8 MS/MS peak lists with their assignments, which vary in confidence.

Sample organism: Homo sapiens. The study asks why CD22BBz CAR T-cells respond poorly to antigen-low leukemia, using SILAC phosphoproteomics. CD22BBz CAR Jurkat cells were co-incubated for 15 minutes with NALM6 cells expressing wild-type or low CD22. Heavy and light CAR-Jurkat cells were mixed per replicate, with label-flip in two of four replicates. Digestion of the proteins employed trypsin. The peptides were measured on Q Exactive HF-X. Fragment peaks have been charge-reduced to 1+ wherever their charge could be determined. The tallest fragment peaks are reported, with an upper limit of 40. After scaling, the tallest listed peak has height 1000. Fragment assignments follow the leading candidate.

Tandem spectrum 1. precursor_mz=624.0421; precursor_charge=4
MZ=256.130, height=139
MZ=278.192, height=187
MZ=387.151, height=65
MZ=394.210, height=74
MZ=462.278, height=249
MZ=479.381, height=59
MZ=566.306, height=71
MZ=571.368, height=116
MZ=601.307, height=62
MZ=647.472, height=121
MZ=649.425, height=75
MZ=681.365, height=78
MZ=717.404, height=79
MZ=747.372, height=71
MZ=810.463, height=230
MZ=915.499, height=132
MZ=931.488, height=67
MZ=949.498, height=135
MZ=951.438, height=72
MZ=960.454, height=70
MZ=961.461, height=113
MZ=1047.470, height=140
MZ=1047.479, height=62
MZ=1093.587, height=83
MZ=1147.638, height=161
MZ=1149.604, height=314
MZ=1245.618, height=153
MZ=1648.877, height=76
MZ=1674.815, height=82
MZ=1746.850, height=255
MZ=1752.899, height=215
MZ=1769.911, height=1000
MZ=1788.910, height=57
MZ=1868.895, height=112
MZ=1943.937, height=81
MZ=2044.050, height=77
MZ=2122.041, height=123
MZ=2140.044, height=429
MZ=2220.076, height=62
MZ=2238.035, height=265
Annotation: [(2140.044, "y19-H3PO4"), (2238.035, "y19"), (1746.850, "y15"), (462.278, "y4"), (278.192, "y2"), (1047.470, "y9"), (256.130, "b3"), (949.498, "y9-H3PO4"), (1943.937, "y17-H3PO4"), (1648.877, "y15-H3PO4")]
Best candidate: SPAPVQS[Phospho]PR[Label:13C(6)]PQSQPPHSS[Phospho]PSPR[Label:13C(6)] [likely, 70%] or SPAPVQS[Phospho]PR[Label:13C(6)]PQSQPPHS[Phospho]SPSPR[Label:13C(6)] [long shot, 10%]
Taxon: Homo sapiens
Observed mass: 2492.139 Da

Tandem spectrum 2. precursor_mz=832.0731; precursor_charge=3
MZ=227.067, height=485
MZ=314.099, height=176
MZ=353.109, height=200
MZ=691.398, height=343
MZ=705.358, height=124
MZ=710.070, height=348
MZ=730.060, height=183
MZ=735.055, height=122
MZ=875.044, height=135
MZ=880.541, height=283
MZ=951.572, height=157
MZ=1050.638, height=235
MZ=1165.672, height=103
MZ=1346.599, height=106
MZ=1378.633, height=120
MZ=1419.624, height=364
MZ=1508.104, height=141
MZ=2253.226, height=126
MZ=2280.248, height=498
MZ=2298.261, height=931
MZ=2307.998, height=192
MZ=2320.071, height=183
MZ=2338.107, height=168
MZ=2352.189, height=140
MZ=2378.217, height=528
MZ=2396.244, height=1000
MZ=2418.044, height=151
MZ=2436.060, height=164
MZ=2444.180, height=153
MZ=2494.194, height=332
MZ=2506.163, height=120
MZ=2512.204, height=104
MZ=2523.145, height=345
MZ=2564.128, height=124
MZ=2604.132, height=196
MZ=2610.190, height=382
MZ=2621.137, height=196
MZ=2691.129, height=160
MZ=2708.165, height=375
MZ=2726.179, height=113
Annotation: [(691.398, "y6"), (880.541, "y8"), (1050.638, "y10"), (951.572, "y9"), (1346.599, "b11-H3PO4"), (1165.672, "y11")]
Best candidate: K[Label:2H(4)]ES[Phospho]K[Label:2H(4)]EEETS[Phospho]IDVAGK[Label:2H(4)]PNEVTK[Label:2H(4)] [toss-up, 40%] or K[Label:2H(4)]ES[Phospho]K[Label:2H(4)]EEET[Phospho]SIDVAGK[Label:2H(4)]PNEVTK[Label:2H(4)] [long shot, 25%] or K[Label:2H(4)]ESK[Label:2H(4)]EEET[Phospho]S[Phospho]IDVAGK[Label:2H(4)]PNEVTK[Label:2H(4)] [long shot, 25%]
Taxon: Homo sapiens
Observed mass: 2493.197 Da

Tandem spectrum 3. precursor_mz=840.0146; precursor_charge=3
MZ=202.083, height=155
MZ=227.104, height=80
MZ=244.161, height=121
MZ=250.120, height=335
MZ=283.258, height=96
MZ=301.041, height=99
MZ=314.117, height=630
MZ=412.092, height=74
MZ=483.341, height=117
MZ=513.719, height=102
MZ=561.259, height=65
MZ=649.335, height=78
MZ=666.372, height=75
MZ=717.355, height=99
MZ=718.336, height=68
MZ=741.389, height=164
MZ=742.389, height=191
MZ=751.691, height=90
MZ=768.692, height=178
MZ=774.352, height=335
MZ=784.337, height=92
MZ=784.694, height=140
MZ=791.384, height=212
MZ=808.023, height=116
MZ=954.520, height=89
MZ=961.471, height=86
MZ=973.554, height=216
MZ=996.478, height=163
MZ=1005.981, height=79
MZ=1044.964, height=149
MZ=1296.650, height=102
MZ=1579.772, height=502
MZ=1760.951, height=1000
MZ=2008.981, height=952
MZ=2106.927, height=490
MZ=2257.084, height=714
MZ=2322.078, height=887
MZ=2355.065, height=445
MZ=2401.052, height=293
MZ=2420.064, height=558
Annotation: none
Best candidate: no peptide assigned
Observed mass: 2517.022 Da

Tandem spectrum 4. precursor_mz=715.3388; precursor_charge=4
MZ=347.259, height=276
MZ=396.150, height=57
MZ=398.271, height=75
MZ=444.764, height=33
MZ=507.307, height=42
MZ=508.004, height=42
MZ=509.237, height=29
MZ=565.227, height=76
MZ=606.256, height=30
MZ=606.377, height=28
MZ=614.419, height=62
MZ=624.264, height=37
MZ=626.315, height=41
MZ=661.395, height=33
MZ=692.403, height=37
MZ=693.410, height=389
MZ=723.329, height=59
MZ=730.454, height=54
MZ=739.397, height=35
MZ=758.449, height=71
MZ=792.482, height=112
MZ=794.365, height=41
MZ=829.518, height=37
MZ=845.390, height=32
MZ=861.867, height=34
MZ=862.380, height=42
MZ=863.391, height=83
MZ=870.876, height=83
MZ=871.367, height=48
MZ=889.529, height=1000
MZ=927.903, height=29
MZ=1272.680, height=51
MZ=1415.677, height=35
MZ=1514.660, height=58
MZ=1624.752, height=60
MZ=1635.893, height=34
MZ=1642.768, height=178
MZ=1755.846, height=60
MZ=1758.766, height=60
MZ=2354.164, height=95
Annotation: [(889.529, "y8"), (693.410, "y6"), (792.482, "y7"), (863.391, "b8-H3PO4"), (1758.766, "b16-H3PO4"), (723.329, "b6"), (396.150, "b3"), (507.307, "y4"), (626.315, "PVSVEN internal"), (794.365, "b7"), (624.264, "b5"), (606.256, "b5-H2O"), (509.237, "b4"), (606.377, "y5")]
Best candidate: EEHLDVAS[Phospho]PDK[Label:2H(4)]ASS[Phospho]PELPVSVENIK[Label:2H(4)] [likely, 65%] or EEHLDVAS[Phospho]PDK[Label:2H(4)]AS[Phospho]SPELPVSVENIK[Label:2H(4)] [long shot, 20%] or EEHLDVASPDK[Label:2H(4)]AS[Phospho]S[Phospho]PELPVSVENIK[Label:2H(4)] [long shot, 10%]
Taxon: Homo sapiens
Observed mass: 2857.326 Da

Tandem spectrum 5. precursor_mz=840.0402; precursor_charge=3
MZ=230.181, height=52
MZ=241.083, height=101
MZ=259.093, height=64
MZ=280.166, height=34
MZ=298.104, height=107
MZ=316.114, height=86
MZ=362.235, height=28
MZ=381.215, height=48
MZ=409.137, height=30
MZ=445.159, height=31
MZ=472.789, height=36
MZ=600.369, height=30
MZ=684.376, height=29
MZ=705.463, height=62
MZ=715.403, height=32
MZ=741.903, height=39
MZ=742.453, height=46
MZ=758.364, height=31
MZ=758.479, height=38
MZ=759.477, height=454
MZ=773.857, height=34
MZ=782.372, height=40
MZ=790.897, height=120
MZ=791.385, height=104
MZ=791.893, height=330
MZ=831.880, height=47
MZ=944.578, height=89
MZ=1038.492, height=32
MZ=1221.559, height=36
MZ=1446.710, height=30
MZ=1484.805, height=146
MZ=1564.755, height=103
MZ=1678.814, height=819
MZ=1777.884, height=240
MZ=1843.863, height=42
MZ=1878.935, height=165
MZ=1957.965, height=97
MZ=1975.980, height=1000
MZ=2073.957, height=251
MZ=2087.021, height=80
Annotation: [(1975.980, "y17-H3PO4"), (1678.814, "y14-H3PO4"), (2073.957, "y17"), (1777.884, "y15-H3PO4"), (1878.935, "y16-H3PO4"), (298.104, "b3-H2O"), (241.083, "EE-H2O internal"), (944.578, "y8"), (316.114, "b3"), (259.093, "EE internal"), (230.181, "PK[Label:2H(4)] internal"), (472.789, "y8++"), (715.403, "y6"), (758.364, "y13-H3PO4++"), (445.159, "b4"), (600.369, "y5"), (1446.710, "y12")]
Best candidate: EGEEPTVYS[Phospho]DEEEPK[Label:2H(4)]DESAR[Label:13C(6)]K[Label:2H(4)] [very likely, 90%]
Elemental formula: C94[13C]6H147[2H]8N26O47P
Share of listed intensity explained: 61%
Taxon: Homo sapiens
Observed mass: 2517.099 Da

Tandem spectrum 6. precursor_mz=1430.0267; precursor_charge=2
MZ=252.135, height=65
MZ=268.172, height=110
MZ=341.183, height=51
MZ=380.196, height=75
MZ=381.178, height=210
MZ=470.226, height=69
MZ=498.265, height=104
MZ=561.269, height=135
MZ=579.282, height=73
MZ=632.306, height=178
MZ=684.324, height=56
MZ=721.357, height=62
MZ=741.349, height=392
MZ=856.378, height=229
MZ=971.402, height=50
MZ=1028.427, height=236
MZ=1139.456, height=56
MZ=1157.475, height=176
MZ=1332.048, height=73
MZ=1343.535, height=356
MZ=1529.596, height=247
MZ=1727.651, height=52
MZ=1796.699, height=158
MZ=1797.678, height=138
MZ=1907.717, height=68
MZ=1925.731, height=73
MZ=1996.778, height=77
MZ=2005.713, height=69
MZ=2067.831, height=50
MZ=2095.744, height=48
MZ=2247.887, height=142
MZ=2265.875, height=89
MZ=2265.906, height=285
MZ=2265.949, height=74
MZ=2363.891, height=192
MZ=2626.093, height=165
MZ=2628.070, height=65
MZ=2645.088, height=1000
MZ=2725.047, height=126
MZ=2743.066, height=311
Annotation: [(741.349, "y7"), (1343.535, "y13"), (1529.596, "y15"), (1028.427, "y10"), (856.378, "y8"), (381.178, "b4-NH3"), (2363.891, "y23-H3PO4"), (1157.475, "y11"), (268.172, "y2"), (498.265, "y4"), (380.196, "b4-H2O"), (579.282, "b6-NH3"), (470.226, "PTAAE internal"), (721.357, "b8-NH3"), (1139.456, "y11-H2O"), (684.324, "y6"), (1727.651, "y17-H3PO4"), (341.183, "PTAA internal"), (971.402, "y9")]
Best candidate: QPATPTAAES[Phospho]S[Phospho]EGEGEEGDDGGETESR[Label:13C(6)] [very likely, 90%]
Elemental formula: C98[13C]6H163N31O59P2
Share of listed intensity explained: 45%
Taxon: Homo sapiens
Observed mass: 2858.039 Da

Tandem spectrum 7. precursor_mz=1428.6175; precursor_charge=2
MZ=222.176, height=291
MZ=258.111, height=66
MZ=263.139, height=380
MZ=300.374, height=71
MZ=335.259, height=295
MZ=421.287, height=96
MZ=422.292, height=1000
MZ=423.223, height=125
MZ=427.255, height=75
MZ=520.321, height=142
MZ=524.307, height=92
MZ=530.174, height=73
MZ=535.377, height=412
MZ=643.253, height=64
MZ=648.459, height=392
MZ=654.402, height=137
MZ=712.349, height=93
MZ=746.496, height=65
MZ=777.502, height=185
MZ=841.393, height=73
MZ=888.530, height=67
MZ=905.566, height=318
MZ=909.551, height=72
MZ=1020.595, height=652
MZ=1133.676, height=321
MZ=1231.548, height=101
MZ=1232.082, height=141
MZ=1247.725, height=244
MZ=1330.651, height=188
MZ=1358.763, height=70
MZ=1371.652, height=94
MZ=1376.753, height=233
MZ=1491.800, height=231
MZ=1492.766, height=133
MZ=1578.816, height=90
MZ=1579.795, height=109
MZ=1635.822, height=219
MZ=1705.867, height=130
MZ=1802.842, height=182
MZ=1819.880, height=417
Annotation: [(422.292, "y4"), (1020.595, "y9"), (1819.880, "y17-H3PO4"), (535.377, "y5"), (648.459, "y6"), (1133.676, "y10"), (905.566, "y8"), (335.259, "y3"), (222.176, "y2"), (1247.725, "y11"), (1376.753, "y12"), (1491.800, "y13"), (1635.822, "y15"), (777.502, "y7"), (1802.842, "y16"), (712.349, "b7-H3PO4"), (1578.816, "y14"), (427.255, "b4"), (841.393, "b8-H3PO4"), (1358.763, "y12-H2O"), (888.530, "y8-NH3"), (258.111, "QE internal")]
Best candidate: VVIDS[Phospho]DTEDS[Phospho]GSDENLDQELLSLAK[Label:2H(4)] [likely, 75%] or VVIDSDT[Phospho]EDS[Phospho]GSDENLDQELLSLAK[Label:2H(4)] [long shot, 20%]
Taxon: Homo sapiens
Observed mass: 2855.220 Da

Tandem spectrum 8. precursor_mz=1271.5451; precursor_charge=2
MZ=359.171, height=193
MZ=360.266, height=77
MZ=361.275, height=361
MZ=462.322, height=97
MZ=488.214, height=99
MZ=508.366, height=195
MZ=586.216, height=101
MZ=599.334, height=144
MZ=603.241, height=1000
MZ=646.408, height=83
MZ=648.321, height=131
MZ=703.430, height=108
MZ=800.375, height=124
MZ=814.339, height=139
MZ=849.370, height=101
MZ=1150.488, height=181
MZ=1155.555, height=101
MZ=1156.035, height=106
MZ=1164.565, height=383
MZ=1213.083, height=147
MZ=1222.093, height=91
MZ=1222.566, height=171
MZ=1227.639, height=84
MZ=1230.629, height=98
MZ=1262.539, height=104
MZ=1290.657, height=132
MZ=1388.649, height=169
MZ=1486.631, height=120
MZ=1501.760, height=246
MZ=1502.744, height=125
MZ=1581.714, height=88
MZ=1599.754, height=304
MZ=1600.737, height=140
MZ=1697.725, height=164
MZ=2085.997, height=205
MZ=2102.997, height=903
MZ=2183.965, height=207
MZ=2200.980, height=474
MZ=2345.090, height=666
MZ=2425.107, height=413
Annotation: [(603.241, "PFNED internal"), (361.275, "y3"), (1599.754, "y15-H3PO4"), (359.171, "PFN internal"), (1150.488, "y20++"), (1222.566, "parent-H3PO4++"), (1388.649, "y13-H3PO4"), (1697.725, "y15"), (800.375, "y15-H3PO4++"), (1486.631, "y13"), (703.430, "y7"), (1262.539, "parent-H2O++"), (849.370, "y15++"), (488.214, "PFNE internal"), (462.322, "y4"), (646.408, "y6")]
Best candidate: EIPFNEDPNPNTHS[Phospho]S[Phospho]GPSTPLK[Label:2H(4)] [long shot, 30%] or EIPFNEDPNPNT[Phospho]HSS[Phospho]GPSTPLK[Label:2H(4)] [long shot, 30%] or EIPFNEDPNPNT[Phospho]HS[Phospho]SGPSTPLK[Label:2H(4)] [long shot, 30%]
Taxon: Homo sapiens
Observed mass: 2541.076 Da